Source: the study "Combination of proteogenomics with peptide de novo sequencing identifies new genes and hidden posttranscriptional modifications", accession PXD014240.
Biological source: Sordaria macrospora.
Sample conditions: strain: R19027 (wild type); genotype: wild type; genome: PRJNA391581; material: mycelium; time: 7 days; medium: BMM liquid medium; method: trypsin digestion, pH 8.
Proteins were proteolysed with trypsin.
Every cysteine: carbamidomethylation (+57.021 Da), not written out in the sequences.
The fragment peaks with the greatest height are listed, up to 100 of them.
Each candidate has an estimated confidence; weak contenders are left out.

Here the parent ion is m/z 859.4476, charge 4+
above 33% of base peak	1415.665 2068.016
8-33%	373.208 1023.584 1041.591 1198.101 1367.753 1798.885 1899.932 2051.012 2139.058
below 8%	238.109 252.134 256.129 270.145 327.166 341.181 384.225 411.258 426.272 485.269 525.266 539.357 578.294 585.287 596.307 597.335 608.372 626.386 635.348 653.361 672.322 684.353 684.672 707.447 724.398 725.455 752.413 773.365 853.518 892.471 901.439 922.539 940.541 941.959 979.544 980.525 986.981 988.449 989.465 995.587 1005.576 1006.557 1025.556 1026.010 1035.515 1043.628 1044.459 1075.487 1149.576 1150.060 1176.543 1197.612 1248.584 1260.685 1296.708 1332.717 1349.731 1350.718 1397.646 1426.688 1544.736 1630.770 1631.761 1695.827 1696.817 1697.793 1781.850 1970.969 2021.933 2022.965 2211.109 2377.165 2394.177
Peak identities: PAT-H2O internal = 252.134; PSA internal = 256.129; PAT internal = 270.145; PSAA internal = 327.166; APAT internal = 341.181; y3 = 373.208; PASK internal = 384.225; PTVL internal = 411.258; b4 = 426.272; PATPAS internal = 525.266; b5 = 539.357; y5 = 585.287; b6-H2O = 608.372; b6 = 626.386; y6 = 672.322; b7-H2O = 707.447; b15-NH3(2+) = 724.398; b7 = 725.455; y7 = 773.365; b8 = 853.518; y8 = 901.439; b9-H2O = 922.539; b9 = 940.541; y19-NH3(2+) = 941.959; y9 = 988.449; b10-H2O = 1023.584; y21-NH3(2+) = 1026.010; b10 = 1041.591; y10 = 1075.487; y11 = 1176.543; b13 = 1296.708; b14-H2O = 1349.731; b14-NH3 = 1350.718; b14 = 1367.753; y14-H2O = 1397.646; y14 = 1415.665; y16 = 1630.770; y16+i = 1631.761; y18-NH3 = 1781.850; y18 = 1798.885; y19 = 1899.932; y20 = 1970.969; y21-NH3 = 2051.012; y21 = 2068.016; y22 = 2139.058; y25-NH3 = 2377.165; y25 = 2394.177
Putative peptide: KPTVLSVQSTPSAAPATPASKPAATSSQTSPDPEK
Confidence: 99%
Alternative assignments: n/a
PTMs: none
Theoretical neutral mass: 3433.7577 Da
Intensity explained: 81%
Bonds covered: 22 of 34
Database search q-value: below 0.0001
Protein match: Exonuclease domain-containing protein (SMACR_05533, A0A8S9A078)
Observed mass: 3433.761 Da
Stretches of unproven order: K1-V4, P11-A13, P18-A19, S20-K21, P22-A24, P31-D32, P33-K35